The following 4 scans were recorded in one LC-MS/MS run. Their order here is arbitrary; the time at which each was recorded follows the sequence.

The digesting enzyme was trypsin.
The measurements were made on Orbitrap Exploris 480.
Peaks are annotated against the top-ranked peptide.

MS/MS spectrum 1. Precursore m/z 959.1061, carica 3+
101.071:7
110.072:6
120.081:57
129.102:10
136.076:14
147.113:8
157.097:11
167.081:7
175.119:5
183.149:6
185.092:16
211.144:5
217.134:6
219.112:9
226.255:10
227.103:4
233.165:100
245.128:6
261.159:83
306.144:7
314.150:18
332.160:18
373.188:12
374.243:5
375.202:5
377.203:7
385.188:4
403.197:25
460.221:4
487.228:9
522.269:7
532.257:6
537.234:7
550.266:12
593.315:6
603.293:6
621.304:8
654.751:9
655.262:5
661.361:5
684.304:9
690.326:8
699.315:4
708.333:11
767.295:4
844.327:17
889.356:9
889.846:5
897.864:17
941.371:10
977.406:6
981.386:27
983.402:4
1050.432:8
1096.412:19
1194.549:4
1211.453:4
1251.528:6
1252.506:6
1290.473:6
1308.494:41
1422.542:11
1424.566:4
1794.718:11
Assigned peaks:
101.071: immonium Q
110.072: immonium H
120.081: immonium F
129.102: y1-18
147.113: y1
157.097: int PS-28
167.081: int PS-18
183.149: int LP-28
185.092: int PS
211.144: int LP
217.134: int PF-28
219.112: int FA
233.165: a2
245.128: int PF
261.159: b2
306.144: int SFA
314.150: int PSF-18
332.160: int PSF
373.188: int PFQ
374.243: b3
377.203: y3
403.197: int PSFA
460.221: int SPFQ
487.228: int PFQN
537.234: y4
550.266: int PSFAF
621.304: int PSFAFA
654.751: y10(2+)
684.304: y5
767.295: y12-17(2+)
844.327: y6
889.356: y14-17(2+)
897.864: y14(2+)
941.371: y15(2+)
981.386: y7
1050.432: y17(2+)
1096.412: y8
1211.453: y9
1251.528: y21(2+)
1290.473: y10-18
1308.494: y10
1422.542: y11
1794.718: y14
Possible peptides: {"FILPSFAFASPFQNPDN[+0.9840]HC[+57.0215]FC[+57.0215]TEK": "90%"}
RT: 30.5 min

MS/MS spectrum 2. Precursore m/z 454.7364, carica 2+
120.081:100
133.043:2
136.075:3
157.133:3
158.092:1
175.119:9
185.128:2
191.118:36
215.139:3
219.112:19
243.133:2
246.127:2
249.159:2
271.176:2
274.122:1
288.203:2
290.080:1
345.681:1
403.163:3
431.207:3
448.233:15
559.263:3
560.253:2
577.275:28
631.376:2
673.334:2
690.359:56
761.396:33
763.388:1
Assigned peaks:
120.081: immonium F
133.043: immonium C(cam)
157.133: int AL-28
158.092: y1-17
175.119: y1
185.128: int AL
191.118: a2
215.139: int LE-28
219.112: b2
243.133: int LE
246.127: int C[+57.0215]I-28
271.176: y2-17
274.122: int C[+57.0215]I
288.203: y2
290.080: int EC[+57.0215]
345.681: y5(2+)
403.163: int LEC[+57.0215]
431.207: y3-17
448.233: y3
559.263: y4-18
560.253: y4-17
577.275: y4
673.334: y5-17
690.359: y5
761.396: y6
Possible peptides: {"FALEC[+57.0215]IR": "99%"}
RT: 22.7 min

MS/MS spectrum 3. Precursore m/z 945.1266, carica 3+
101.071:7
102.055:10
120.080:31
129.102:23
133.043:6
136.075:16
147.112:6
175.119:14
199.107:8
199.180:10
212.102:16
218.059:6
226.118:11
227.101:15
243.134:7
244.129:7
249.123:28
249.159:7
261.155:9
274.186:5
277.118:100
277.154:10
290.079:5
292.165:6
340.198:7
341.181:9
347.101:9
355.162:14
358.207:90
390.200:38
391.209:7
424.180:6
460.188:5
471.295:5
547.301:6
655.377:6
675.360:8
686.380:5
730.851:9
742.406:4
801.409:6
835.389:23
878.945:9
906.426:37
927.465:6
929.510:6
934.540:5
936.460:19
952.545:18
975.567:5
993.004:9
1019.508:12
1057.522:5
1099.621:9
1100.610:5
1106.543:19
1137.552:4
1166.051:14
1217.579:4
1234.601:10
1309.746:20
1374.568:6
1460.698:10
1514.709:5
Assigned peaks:
102.055: immonium E
120.080: immonium F
129.102: y1-18
133.043: immonium C(cam)
147.112: y1
199.107: int EP-28
212.102: int PN
218.059: int GC[+57.0215]
227.101: int EP
243.134: int EL
244.129: y2-17
249.123: a2
261.155: y2
277.118: b2
290.079: int C[+57.0215]E
340.198: y3-18
341.181: y3-17
347.101: int GC[+57.0215]E
358.207: y3
390.200: b3
460.188: int LGC[+57.0215]E
471.295: y4
655.377: y12(2+)
686.380: y6
801.409: y7
878.945: y16(2+)
929.510: y8
936.460: y17(2+)
993.004: y18(2+)
1057.522: y19(2+)
1166.051: y21(2+)
1309.746: y12
Possible peptides: {"FELLGC[+57.0215]ELN[+0.9840]GC[+57.0215]TEPLGLKDNTIPNK": "98%"}
RT: 29.1 min

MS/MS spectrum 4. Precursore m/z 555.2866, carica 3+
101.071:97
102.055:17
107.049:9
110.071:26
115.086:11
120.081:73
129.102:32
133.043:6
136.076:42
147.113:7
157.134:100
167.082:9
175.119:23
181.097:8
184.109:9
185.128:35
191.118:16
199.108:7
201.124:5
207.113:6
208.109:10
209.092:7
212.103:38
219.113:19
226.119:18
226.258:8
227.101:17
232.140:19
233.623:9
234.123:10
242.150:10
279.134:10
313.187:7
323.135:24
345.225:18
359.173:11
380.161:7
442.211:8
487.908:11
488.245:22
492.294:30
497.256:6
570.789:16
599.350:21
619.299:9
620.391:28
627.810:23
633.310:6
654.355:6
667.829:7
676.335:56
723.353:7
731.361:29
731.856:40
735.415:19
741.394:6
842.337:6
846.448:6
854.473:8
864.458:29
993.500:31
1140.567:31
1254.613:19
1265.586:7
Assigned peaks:
101.071: immonium Q
102.055: immonium E
120.081: immonium F
157.134: a2
175.119: y1
184.109: int PN-28
185.128: b2
212.103: int PN
226.119: int QP
232.140: y2
242.150: int LQ
313.187: b3
345.225: y3
359.173: int PNF
488.245: y8-18(2+)
492.294: y4
497.256: y8(2+)
570.789: y9(2+)
619.299: y10-17(2+)
620.391: y5
627.810: y10(2+)
667.829: y11-17(2+)
676.335: y11(2+)
731.361: y12-18(2+)
731.856: y12-17(2+)
735.415: y6
846.448: y7-18
864.458: y7
993.500: y8
1140.567: y9
1254.613: y10
Possible peptides: {"ALQPNFEEDKFLGR": "99%"}
RT: 22.8 min